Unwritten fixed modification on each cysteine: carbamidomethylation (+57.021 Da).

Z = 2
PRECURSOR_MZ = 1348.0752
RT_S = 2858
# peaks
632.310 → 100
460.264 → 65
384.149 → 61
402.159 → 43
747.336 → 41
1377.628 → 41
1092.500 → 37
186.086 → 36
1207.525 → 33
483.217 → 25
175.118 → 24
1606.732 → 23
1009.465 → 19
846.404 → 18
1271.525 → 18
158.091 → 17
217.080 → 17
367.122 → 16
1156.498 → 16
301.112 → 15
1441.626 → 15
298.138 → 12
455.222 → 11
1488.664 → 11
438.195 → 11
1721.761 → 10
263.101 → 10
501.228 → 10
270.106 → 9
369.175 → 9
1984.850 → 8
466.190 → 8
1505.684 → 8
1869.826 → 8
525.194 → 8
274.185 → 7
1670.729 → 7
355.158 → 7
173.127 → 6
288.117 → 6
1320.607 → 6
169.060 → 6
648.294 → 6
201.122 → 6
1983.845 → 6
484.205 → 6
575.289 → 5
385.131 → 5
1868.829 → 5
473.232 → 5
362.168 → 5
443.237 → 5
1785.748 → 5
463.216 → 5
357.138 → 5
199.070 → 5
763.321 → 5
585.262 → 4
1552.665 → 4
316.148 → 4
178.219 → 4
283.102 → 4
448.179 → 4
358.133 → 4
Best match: NADTVFDFDTQGIDM[Oxidation]YVDGDWVR, confident, 99%
Formula: C118H167N29O42S; Precursor error: -6.9 ppm; Bonds covered: 19 of 22; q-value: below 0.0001; Observed mass: 2694.136 Da; Order not fixed by the main ion series: N1-A2, T10-Q11, G12-I13
Ion assignments: 158.091 [a2], 169.060 [b2-NH3], 173.127 [internal TV-CO], 175.118 [y1], 186.086 [b2], 199.070 [internal DT-H2O], 201.122 [internal TV], 217.080 [internal DT], 263.101 [internal FD], 270.106 [internal ADT-H2O], 274.185 [y2], 283.102 [b3-H2O], 288.117 [internal ADT], 298.138 [internal DTV-H2O], 301.112 [b3], 316.148 [internal DTV], 362.168 [internal VFD], 384.149 [b4-H2O], 385.131 [b4-NH3], 402.159 [b4], 443.237 [y3-NH3], 460.264 [y3], 463.216 [internal DTVF], 473.232 [a5], 483.217 [b5-H2O], 484.205 [b5-NH3], 501.228 [b5], 525.194 [internal FDFD], 575.289 [y4], 632.310 [y5], 648.294 [b6], 747.336 [y6], 763.321 [b7], 846.404 [y7], 1009.465 [y8], 1092.500 [y9-CH4SO], 1156.498 [y9], 1207.525 [y10-CH4SO], 1271.525 [y10], 1320.607 [y11-CH4SO], 1377.628 [y12-CH4SO], 1441.626 [y12], 1505.684 [y13-CH4SO], 1552.665 [y13-NH3], 1606.732 [y14-CH4SO], 1670.729 [y14], 1721.761 [y15-CH4SO], 1785.748 [y15], 1868.829 [y16-CH4SO], 1869.826 [y16-CH4SO 13C], 1983.845 [y17-CH4SO], 1984.850 [y17-CH4SO 13C]

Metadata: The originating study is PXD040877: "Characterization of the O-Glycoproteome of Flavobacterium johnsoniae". Source species: Flavobacterium johnsoniae UW101. Digestion enzyme: trypsin. For these measurements the instrument was Orbitrap Fusion Lumos.